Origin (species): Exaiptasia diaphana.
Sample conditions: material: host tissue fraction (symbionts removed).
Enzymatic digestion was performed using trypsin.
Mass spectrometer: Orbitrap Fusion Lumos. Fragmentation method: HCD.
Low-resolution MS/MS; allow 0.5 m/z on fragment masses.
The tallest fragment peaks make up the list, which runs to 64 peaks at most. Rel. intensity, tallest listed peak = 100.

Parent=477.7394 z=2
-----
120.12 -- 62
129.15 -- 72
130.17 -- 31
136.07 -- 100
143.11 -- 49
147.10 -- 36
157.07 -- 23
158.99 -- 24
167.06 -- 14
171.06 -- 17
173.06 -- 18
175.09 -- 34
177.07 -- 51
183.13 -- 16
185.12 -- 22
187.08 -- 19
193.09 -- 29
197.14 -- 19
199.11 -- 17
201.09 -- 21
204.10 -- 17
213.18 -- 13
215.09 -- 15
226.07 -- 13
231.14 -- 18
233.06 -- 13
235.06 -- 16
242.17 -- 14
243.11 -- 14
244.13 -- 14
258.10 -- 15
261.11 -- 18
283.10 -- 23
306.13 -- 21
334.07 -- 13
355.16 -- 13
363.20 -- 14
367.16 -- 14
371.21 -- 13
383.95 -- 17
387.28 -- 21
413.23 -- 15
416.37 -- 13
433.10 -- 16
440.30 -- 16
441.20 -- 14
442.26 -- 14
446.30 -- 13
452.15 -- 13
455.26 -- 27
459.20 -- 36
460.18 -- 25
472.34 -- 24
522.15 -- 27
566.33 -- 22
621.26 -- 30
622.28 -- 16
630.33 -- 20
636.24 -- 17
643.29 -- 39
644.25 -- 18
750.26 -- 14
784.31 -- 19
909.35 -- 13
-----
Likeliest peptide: (cam)-FEVGFNGK
Estimated probability: 0.60
Precursor neutral mass: 953.464 Da
Peak labels: 120.12 immonium F, 129.15 y(1)-H2O, 147.10 y(1), 177.07 a(1), 187.08 y(2)-NH3, 204.10 y(2), 233.06 y(4)²⁺, 306.13 a(2), 334.07 b(2), 433.10 b(3), 522.15 y(5), 621.26 y(6), 622.28 y(6) 13C, 750.26 y(7)